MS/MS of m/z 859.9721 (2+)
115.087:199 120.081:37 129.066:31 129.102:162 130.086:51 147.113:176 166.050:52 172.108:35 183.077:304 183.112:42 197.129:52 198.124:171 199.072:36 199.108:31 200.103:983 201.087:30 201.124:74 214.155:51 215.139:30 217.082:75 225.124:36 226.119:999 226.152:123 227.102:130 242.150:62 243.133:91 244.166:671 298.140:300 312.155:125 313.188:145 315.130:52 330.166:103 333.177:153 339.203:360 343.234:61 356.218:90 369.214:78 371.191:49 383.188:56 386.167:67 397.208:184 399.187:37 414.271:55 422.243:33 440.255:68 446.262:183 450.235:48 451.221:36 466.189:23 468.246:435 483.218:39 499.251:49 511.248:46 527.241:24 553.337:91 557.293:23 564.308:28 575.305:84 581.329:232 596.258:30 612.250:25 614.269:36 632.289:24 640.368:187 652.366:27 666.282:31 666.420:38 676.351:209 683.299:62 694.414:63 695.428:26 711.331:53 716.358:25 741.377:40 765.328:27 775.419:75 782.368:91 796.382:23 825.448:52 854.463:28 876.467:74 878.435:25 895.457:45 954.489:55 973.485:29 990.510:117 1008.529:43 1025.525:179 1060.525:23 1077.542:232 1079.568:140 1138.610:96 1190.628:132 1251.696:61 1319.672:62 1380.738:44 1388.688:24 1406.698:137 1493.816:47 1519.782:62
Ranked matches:
#1 PQLELIAENAPEAVPK	99%
Mods: none
Precursor error: +2.7 ppm
Matched intensity: 56%
Bond coverage: 13 of 15
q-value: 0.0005
Protein's organism: Spodoptera frugiperda
Neutral mass: 1717.930 Da
Peak labels:
129.102,y1-18
130.086,y1-17
147.113,y1
183.077,internal AE-18
197.129,internal VP
198.124,a2
199.108,internal PE-28
201.087,internal AE
214.155,internal QL-28
215.139,internal LE-28
225.124,internal LE-18
226.119,b2
227.102,internal PE
242.150,internal QL
243.133,internal LE
244.166,y2
298.140,internal APE
315.130,internal AEN
339.203,b3
343.234,y3
356.218,internal LEL
371.191,internal QLE
386.167,internal AENA
397.208,internal PEAV
414.271,y4
450.235,b4-18
451.221,b4-17
468.246,b4
553.337,a5
564.308,b5-17
581.329,b5
640.368,y6
666.420,a6
694.414,b6
825.448,y8
954.489,y9
1008.529,b9
1025.525,y10
1079.568,b10
1138.610,y11
1251.696,y12
1380.738,y13
1493.816,y14

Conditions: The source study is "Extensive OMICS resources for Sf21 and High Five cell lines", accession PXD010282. The study's record names Spodoptera frugiperda and Trichoplusia ni. Sample conditions: strain: Sf21; material: cells; extract: tryptic peptides, high pH reversed-phase prefractionated; method: MaxQuant Andromeda peak list, HCD FTMS. Peptides were generated by digestion with trypsin. Note that fragments of known charge are reported as if singly charged.